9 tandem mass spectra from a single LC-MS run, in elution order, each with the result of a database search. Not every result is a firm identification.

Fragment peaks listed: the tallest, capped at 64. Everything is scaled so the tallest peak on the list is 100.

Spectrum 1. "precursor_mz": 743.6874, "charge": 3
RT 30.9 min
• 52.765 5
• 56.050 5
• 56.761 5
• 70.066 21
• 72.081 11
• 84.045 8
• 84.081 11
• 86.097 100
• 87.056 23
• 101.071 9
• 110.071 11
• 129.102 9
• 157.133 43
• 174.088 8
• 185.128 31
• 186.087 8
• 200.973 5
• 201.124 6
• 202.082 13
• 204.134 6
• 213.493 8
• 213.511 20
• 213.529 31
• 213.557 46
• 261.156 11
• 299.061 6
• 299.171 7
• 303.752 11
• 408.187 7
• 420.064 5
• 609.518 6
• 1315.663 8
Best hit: LANSGETLSTPQHQEEVM(+15.99)GGK - probable
Matched intensity: 68%
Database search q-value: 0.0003
Marked peaks: immonium P (70.066), immonium V (72.081), immonium E-H2O (84.045), immonium K-NH3 (84.081), immonium L/I (86.097), immonium N (87.056), immonium Q (101.071), immonium H (110.071), y1-H2O (129.102), a2 (157.133), internal NS-CO (174.088), b2 (185.128), internal AN (186.087), internal LS (201.124), internal NS (202.082), y2 (204.134), y3 (261.156), b3 (299.171), y4 (408.187)

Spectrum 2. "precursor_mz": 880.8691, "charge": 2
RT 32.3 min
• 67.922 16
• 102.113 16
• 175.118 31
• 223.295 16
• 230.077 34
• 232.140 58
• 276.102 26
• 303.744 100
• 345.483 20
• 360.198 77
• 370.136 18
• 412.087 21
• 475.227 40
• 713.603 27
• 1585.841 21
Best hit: NDGTMQYGQQYDQGR - probable
Matched intensity: 50%
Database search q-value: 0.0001
Marked peaks: y1 (175.118), b2 (230.077), y2 (232.140), y3 (360.198), b4-H2O (370.136), y4 (475.227)

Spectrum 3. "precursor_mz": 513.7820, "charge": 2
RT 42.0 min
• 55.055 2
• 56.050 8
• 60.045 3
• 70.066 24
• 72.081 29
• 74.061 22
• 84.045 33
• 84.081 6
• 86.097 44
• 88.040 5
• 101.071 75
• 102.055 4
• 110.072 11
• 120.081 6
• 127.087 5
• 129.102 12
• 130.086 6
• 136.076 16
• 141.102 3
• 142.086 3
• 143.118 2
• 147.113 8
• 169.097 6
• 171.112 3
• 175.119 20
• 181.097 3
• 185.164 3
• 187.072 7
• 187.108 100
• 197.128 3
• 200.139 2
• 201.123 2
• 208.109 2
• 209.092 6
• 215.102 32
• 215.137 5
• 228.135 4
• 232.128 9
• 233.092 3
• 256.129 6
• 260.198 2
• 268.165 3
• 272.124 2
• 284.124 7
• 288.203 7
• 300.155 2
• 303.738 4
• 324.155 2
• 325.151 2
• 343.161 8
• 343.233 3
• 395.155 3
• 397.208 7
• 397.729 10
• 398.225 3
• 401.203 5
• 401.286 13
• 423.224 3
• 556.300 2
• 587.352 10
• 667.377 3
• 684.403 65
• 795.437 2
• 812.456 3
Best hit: DVQPGELIR - secure
Matched intensity: 73%
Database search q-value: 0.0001
Marked peaks: immonium P (70.066), immonium V (72.081), immonium E-H2O (84.045), immonium L/I (86.097), a1 (88.040), immonium Q (101.071), immonium E (102.055), y1 (175.119), internal GE (187.072), a2 (187.108), internal VQ-CO (200.139), b2 (215.102), internal VQ (228.135), internal PGE (284.124), y2 (288.203), internal GEL (300.155), b3-H2O (325.151), b3 (343.161), internal PGEL (397.208), y7-H2O^2 (397.729), y7-NH3^2 (398.225), y3 (401.286), y5 (587.352), y6-NH3 (667.377), y6 (684.403), y7-NH3 (795.437), y7 (812.456)

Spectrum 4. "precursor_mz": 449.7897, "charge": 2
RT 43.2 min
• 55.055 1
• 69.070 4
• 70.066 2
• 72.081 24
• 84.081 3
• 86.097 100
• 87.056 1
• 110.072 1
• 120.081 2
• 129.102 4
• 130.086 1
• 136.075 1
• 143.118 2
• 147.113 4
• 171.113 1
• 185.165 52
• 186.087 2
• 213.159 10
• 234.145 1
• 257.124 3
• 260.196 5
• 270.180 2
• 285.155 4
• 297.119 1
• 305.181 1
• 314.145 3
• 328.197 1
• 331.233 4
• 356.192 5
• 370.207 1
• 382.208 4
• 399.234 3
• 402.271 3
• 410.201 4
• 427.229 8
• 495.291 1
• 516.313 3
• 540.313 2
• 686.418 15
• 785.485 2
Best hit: IVGINAALK - secure
Matched intensity: 86%
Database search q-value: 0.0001
Marked peaks: immonium V (72.081), immonium K-NH3 (84.081), immonium L/I (86.097), immonium N (87.056), y1-H2O (129.102), y1-NH3 (130.086), internal GI-CO (143.118), y1 (147.113), internal GI (171.113), a2 (185.165), internal NA (186.087), b2 (213.159), internal NAA (257.124), y2 (260.196), b3 (270.180), internal GIN (285.155), y3 (331.233), internal GINA (356.192), internal INAA (370.207), y4 (402.271), y5 (516.313), y7 (686.418), y8 (785.485)

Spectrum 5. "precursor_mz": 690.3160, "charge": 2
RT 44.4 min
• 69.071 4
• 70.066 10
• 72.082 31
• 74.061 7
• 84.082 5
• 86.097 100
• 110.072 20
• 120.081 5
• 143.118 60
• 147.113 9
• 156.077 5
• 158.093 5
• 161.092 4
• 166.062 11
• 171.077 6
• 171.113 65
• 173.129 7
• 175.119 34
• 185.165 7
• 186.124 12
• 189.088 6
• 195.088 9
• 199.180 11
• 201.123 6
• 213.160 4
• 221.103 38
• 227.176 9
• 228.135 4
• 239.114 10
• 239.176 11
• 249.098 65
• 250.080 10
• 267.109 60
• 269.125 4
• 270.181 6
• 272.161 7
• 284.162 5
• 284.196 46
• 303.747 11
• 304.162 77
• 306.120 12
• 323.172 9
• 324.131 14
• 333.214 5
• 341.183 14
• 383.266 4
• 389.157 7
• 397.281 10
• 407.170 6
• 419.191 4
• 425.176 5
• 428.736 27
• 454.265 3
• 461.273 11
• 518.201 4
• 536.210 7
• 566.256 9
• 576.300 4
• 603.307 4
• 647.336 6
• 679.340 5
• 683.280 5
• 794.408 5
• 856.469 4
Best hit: EHGTEFLFDER - secure
Matched intensity: 46%
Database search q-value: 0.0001
Marked peaks: immonium T (74.061), immonium L/I (86.097), immonium H (110.072), immonium F (120.081), y1-NH3 (158.093), y1 (175.119), internal HG (195.088), a2 (239.114), b2-H2O (249.098), b2 (267.109), y2 (304.162), b3-H2O (306.120), b3 (324.131), b4-H2O (407.170), y3 (419.191), b4 (425.176), b5-H2O (536.210), y4 (566.256), y5 (679.340), b6-H2O (683.280)
Apparently also in the isolation window: AVIIVGGATGSIGDPRPTTER/3 at m/z 689.71, with b2 (171.113), b3 (284.196), b4 (397.281), y5 (603.307), y7 (856.469)

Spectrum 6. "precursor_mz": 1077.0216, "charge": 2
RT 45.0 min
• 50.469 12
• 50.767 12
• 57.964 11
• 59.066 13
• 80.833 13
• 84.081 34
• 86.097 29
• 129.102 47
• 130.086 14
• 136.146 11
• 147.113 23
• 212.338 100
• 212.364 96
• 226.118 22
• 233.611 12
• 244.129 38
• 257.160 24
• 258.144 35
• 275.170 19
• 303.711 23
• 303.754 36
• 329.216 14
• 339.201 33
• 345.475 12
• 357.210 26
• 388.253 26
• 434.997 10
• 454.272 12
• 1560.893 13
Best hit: DKLTNDFLSDSNNATEIQK - probable
Matched intensity: 50%
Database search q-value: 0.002
Marked peaks: immonium K-NH3 (84.081), immonium L/I (86.097), y1-H2O (129.102), y1-NH3 (130.086), y1 (147.113), b2-H2O (226.118), b2 (244.129), y2-H2O (257.160), y2-NH3 (258.144), y2 (275.170), a3 (329.216), b3-H2O (339.201), b3 (357.210), y3 (388.253)

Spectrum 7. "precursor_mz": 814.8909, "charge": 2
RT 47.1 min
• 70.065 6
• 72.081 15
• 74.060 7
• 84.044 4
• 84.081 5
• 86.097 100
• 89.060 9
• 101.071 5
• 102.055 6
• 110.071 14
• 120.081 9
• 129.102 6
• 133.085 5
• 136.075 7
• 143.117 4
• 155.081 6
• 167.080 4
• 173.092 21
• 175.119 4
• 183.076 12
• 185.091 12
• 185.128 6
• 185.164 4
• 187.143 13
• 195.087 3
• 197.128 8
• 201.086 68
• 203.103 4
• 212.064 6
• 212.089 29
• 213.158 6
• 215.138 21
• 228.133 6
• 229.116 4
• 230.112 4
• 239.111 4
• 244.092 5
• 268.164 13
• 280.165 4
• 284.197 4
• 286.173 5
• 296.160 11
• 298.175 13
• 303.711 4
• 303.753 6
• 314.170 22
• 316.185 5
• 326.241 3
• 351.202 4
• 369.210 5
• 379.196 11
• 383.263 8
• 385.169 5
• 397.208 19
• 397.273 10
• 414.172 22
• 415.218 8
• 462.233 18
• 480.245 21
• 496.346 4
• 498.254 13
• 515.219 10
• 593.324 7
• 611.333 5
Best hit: EALTTLVEEQTHGNS - probable
Matched intensity: 67%
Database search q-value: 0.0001
Marked peaks: immonium V (72.081), immonium T (74.060), immonium E-H2O (84.044), immonium L/I (86.097), immonium Q (101.071), a1 (102.055), immonium H (110.071), a2 (173.092), b2-H2O (183.076), internal TT-H2O (185.091), internal AL (185.128), internal LV-CO (185.164), internal LT-CO (187.143), internal HG (195.087), internal LT-H2O (197.128), b2 (201.086), internal TT (203.103), internal LV (213.158), internal LT (215.138), internal VE (229.116), internal QT (230.112), internal TH (239.111), a3 (286.173), b3-H2O (296.160), internal LTT-H2O (298.175), b3 (314.170), internal LTT (316.185), b4-H2O (397.208), y4 (414.172), b4 (415.218), b5-H2O (498.254), y5 (515.219), b6-H2O (611.333)

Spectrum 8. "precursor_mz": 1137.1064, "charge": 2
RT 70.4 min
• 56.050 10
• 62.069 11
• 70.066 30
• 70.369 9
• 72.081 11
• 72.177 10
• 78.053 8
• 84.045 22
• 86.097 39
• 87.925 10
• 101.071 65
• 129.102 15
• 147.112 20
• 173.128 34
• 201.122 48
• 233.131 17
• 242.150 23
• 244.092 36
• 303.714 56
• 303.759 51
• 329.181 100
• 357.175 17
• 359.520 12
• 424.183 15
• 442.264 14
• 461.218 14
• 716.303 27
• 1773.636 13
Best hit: SIQINEQSAPYLAELEQIVK - uncertain
Marked peaks: immonium P (70.066), immonium V (72.081), immonium E-H2O (84.045), immonium L/I (86.097), immonium Q (101.071), y1-H2O (129.102), y1 (147.112), a2 (173.128), b2 (201.122), internal IQ (242.150), internal NE (244.092), b3 (329.181), internal INE (357.175), b4 (442.264)

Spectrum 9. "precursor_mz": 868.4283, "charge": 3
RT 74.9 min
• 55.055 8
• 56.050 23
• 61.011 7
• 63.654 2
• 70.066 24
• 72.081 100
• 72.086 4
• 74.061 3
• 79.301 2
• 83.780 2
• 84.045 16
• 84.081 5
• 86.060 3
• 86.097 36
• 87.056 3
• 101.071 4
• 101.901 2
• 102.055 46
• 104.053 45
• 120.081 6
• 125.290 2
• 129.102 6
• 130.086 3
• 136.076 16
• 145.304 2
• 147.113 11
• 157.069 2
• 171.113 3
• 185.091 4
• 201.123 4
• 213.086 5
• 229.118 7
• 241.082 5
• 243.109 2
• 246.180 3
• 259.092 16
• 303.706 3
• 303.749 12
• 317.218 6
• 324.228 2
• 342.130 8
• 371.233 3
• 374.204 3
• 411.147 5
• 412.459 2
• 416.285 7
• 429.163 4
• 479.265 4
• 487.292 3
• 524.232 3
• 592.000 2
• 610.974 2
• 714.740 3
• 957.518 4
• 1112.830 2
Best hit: YPIIYMDYVEEMVPDESIVAVK - probable
Matched intensity: 79%
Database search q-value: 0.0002
Marked peaks: immonium P (70.066), immonium V (72.081), y1^2 (74.061), immonium E-H2O (84.045), immonium K-NH3 (84.081), immonium L/I (86.097), immonium E (102.055), immonium M (104.053), y1-H2O (129.102), y1-NH3 (130.086), immonium Y (136.076), y1 (147.113), internal VA (171.113), internal PD-CO (185.091), internal SI (201.123), internal PD (213.086), internal VE (229.118), internal EE-H2O (241.082), b2-H2O (243.109), y2 (246.180), internal EE (259.092), y3 (317.218), internal PII (324.228), internal PDE (342.130), b3 (374.204), y4 (416.285), internal PDES (429.163), y9^2 (479.265), b4 (487.292), y9 (957.518)

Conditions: Sampled organism(s): Fructobacillus tropaeoli. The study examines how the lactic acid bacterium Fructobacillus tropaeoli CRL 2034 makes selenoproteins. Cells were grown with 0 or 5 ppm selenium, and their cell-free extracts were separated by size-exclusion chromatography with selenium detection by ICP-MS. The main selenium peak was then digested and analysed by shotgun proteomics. Experimental condition: strain: CRL 2034; material: cell-free extract; medium: MRSf; time: 24 h growth; extract: size-exclusion chromatography selenium peak fraction, trypsin digest. Protease: trypsin. Run on Q Exactive HF, fragmented with HCD.